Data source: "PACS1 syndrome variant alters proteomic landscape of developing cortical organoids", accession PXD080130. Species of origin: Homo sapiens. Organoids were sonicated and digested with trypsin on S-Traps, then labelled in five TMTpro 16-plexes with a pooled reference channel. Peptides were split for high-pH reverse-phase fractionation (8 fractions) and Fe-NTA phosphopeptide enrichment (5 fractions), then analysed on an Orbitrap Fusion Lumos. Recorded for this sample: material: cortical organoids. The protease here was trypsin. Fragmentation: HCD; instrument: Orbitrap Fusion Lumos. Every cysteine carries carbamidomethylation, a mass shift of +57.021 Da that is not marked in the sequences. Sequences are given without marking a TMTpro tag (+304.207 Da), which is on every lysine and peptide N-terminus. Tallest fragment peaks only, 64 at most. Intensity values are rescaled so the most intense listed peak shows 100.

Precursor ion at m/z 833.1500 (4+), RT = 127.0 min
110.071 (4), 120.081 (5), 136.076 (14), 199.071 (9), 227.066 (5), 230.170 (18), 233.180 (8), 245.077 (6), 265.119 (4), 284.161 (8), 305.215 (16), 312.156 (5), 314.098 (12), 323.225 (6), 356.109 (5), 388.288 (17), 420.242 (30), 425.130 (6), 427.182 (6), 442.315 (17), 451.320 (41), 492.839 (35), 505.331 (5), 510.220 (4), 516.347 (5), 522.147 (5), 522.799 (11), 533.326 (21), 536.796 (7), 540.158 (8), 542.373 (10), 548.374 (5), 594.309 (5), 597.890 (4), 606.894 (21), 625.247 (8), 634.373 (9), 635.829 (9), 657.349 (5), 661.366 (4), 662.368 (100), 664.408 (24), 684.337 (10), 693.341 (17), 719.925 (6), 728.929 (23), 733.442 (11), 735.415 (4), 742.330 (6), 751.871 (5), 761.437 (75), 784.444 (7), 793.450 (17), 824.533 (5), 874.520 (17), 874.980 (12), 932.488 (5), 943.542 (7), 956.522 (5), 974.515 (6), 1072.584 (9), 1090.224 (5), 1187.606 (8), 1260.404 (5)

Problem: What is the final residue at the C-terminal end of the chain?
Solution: The residue is lysine (K).

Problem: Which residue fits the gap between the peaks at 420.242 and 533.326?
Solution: Peak-to-peak difference 113.084; matches leucine or isoleucine (L/I), residue mass 113.084.

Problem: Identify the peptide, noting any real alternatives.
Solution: DIEVLS(+79.97)EDT(+79.97)DYEEDEVTKK, 98%

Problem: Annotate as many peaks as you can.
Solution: 136.076 -> imm Y, 227.066 -> int. ED-H2O, 245.077 -> int. ED, 305.215 -> intact tag, 420.242 -> b1, 442.315 -> y2²⁺, 451.320 -> y1, 492.839 -> y3²⁺, 505.331 -> a2, 533.326 -> b2, 542.373 -> y4²⁺, 597.890 -> y5-H2O²⁺, 606.894 -> y5²⁺, 634.373 -> a3, 662.368 -> b3, 664.408 -> y6²⁺, 719.925 -> y7-H2O²⁺, 728.929 -> y7²⁺, 733.442 -> a4, 761.437 -> b4, 784.444 -> y8-H2O²⁺, 793.450 -> y8²⁺, 874.520 -> b5, 874.980 -> y9²⁺, 932.488 -> y10²⁺, 943.542 -> b6-H3PO4, 1072.584 -> b7-H3PO4, 1187.606 -> b8-H3PO4

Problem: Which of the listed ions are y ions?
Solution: y1, y2, y3, y4, y5, y6, y7, y8, y9 and y10.

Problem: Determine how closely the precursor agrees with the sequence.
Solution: The calculated m/z comes out at 833.1500, for an error of 0.0 ppm.

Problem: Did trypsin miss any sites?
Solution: Uncut after K18; total 1.

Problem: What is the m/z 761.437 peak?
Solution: The annotation at m/z 761.437 is b4, which stands for the first 4 residues (DIEV), charge 1+.